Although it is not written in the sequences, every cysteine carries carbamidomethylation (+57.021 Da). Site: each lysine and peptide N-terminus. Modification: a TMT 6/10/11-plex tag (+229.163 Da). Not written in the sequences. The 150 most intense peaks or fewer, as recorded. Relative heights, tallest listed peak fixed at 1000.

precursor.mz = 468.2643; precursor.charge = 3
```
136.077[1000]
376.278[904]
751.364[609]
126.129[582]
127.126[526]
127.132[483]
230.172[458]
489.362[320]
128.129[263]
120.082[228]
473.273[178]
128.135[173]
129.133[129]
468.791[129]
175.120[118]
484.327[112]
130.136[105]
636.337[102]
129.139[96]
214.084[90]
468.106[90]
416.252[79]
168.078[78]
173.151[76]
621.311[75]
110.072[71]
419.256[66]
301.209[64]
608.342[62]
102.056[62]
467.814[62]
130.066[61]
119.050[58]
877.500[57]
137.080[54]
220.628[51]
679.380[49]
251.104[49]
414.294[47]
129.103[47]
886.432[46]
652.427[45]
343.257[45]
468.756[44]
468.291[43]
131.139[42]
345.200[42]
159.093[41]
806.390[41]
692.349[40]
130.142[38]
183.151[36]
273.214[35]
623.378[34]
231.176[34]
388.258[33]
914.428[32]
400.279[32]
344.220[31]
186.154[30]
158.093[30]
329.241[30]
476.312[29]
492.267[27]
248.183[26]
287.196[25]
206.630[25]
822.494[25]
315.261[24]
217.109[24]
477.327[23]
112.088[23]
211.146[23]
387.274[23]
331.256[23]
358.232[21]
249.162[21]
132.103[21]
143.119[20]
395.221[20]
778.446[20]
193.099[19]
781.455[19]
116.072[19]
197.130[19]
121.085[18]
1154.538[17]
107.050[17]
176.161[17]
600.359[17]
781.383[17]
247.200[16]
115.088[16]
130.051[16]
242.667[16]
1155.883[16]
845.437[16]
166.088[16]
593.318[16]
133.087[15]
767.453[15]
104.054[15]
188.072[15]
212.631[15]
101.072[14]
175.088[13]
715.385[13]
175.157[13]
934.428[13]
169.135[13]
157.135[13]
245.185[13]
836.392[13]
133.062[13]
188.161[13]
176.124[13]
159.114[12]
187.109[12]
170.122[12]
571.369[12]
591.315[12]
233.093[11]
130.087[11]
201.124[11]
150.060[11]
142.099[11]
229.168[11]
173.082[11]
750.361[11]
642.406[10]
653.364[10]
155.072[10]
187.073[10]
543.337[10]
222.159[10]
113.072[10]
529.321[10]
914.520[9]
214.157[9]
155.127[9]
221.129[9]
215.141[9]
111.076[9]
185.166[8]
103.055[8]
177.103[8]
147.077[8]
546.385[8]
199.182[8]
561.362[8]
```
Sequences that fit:
- WGYDYLK - almost certain
Elemental formula: C63[13C]8H101N11[15N]2O16; Calculated mass: 1401.7698 Da; Error: +0.9 ppm; Share of listed intensity explained: 65%; Protein's organism: Cupriavidus necator; Precursor neutral mass: 1401.771 Da; Residues the ladder does not order: none
Fragment ions: 126.129 (tag reporter); 127.126 (tag reporter); 127.132 (tag reporter); 128.129 (tag reporter); 128.135 (tag reporter); 129.133 (tag reporter); 129.139 (tag reporter); 130.136 (tag reporter); 130.142 (tag reporter); 131.139 (tag reporter); 136.077 (immonium Y); 137.080 (immonium Y iso1); 159.093 (immonium W); 230.172 (cleaved tag); 231.176 (cleaved tag iso1); 245.185 (y2²⁺); 376.278 (y1); 388.258 (a1); 416.252 (b1); 473.273 (b2); 489.362 (y2); 608.342 (a3); 636.337 (b3); 652.427 (y3); 751.364 (b4); 767.453 (y4); 886.432 (a5); 914.428 (b5)

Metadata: The sample under study is from Cupriavidus necator H16. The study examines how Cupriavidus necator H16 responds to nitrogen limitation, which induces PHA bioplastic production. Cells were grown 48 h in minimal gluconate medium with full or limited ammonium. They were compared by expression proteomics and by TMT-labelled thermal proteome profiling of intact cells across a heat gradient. Experimental condition: strain: H16; material: cells. Digested with trypsin. Which instrument? Q Exactive. The peak lists were processed by MaxQuant, which moves fragments of known charge to their 1+ m/z.